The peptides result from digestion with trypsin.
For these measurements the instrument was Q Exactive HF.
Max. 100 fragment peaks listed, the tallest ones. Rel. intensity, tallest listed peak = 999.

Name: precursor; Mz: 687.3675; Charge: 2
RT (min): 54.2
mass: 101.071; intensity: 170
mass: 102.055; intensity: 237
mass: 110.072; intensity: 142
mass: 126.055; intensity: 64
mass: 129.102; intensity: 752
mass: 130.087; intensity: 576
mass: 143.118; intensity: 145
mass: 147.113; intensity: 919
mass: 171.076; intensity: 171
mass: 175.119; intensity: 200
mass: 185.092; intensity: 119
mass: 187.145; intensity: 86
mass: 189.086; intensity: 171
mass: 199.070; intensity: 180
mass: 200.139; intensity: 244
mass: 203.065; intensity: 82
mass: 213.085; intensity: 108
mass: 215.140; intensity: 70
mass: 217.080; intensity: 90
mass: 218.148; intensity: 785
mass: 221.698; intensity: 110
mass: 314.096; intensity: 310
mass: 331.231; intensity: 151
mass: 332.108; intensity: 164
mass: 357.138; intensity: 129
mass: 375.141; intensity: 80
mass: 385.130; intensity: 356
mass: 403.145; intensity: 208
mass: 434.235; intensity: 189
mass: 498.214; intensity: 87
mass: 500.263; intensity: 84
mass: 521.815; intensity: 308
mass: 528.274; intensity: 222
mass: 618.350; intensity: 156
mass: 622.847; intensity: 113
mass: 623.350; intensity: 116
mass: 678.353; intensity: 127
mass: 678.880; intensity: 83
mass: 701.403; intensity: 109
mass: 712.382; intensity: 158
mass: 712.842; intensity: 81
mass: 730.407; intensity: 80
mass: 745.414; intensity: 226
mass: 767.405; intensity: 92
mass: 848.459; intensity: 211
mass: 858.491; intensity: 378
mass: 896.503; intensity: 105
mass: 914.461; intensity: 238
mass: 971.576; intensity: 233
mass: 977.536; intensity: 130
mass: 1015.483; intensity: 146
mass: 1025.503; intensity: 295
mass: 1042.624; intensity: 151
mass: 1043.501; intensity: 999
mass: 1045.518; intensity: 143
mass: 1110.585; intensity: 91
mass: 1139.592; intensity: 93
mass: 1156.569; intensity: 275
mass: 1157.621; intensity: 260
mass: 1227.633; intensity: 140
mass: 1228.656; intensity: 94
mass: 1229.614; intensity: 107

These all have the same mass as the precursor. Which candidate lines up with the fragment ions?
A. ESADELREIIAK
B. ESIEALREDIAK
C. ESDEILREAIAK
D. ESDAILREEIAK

Candidate D.

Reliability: near certain, 99%
Peak assignments:
102.055	a1
129.102	y1-H2O
130.087	y1-NH3
147.113	y1
189.086	a2
199.070	b2-H2O
200.139	y2-H2O
203.065	internal SD
217.080	b2
218.148	y2
314.096	b3-H2O
331.231	y3
332.108	b3
385.130	b4-H2O
403.145	b4
498.214	b5-H2O
521.815	y9^2
528.274	internal LREE
622.847	y11^2
623.350	y11^2 13C
678.353	parent-H2O^2
745.414	y6
767.405	b7-H2O
858.491	y7
914.461	b8
971.576	y8
1025.503	b9-H2O
1042.624	y9
1043.501	b9
1156.569	b10
1227.633	b11